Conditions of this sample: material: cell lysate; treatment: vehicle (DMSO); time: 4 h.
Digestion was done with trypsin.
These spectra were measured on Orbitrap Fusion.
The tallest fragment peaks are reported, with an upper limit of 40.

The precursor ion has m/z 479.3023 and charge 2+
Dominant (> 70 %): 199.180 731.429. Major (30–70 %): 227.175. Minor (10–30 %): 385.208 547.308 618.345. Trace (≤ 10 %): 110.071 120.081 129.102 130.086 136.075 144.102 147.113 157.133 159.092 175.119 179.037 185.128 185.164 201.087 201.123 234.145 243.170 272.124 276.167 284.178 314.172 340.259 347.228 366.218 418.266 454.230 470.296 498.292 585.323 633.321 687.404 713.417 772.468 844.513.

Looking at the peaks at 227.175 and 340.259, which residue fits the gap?
Gap: 113.084 | Match: leucine or isoleucine (L/I) | Residue mass: 113.084

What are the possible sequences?
LILAEALSK (very high, 99%)

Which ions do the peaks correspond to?
- 147.113: y1
- 234.145: y2
- 347.228: y3
- 418.266: y4
- 547.308: y5
- 618.345: y6
- 731.429: y7
- 366.218: y7²⁺
- 844.513: y8
- 227.175: b2
- 340.259: b3
- 129.102: y1-H2O
- 130.086: y1-NH3
- 201.123: y4-NH3²⁺
- 713.417: y7-H2O
- 199.180: a2
- 470.296: prec-H2O²⁺
- 157.133: internal LA-CO
- 185.128: internal LA
- 201.087: internal AE
- 272.124: internal AEA
- 314.172: internal LAE
- 385.208: internal LAEA